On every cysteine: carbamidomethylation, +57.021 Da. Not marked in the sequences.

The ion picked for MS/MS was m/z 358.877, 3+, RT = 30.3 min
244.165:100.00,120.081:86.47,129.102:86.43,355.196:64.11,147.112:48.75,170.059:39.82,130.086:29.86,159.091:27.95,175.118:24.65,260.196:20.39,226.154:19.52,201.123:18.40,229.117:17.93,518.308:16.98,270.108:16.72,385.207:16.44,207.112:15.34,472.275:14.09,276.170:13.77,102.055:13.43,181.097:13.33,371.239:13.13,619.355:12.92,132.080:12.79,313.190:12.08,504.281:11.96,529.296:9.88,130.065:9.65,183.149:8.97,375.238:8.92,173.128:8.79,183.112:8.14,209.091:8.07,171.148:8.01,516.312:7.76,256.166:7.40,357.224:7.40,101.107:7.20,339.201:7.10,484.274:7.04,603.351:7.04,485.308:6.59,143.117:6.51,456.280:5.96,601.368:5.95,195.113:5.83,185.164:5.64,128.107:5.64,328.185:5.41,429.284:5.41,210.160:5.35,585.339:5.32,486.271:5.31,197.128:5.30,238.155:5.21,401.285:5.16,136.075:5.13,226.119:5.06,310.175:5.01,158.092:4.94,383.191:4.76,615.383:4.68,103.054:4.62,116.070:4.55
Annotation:
147.112: y1
244.165: y2
472.275: y4
276.170: b2
375.238: b3
504.281: b4
603.351: b5
129.102: y1-H2O
130.086: y1-NH3
226.154: y2-H2O
355.196: y3-H2O
357.224: b3-H2O
486.271: b4-H2O
585.339: b5-H2O
310.175: internal VEV-H2O
328.185: internal VEV
456.280: internal KVEV
101.107: imm K
102.055: imm E
120.081: imm F
Top hit: FKVEVVEPK, 0.99
Calculated monoisotopic mass: 1073.6121 Da
Matched intensity: 54%
Bond coverage: 6 of 8
Organism: Homo sapiens
Neutral mass: 1073.609 Da

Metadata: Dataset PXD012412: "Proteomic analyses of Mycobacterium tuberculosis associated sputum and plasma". Species in the dataset: Mycobacterium tuberculosis and Homo sapiens. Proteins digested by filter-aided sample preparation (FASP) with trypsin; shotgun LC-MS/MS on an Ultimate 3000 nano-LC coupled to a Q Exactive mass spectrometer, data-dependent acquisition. Sample details: extract: FASP tryptic digest. The peptides come from proteins digested with trypsin. The instrument in this experiment was Q Exactive; ions were fragmented by HCD.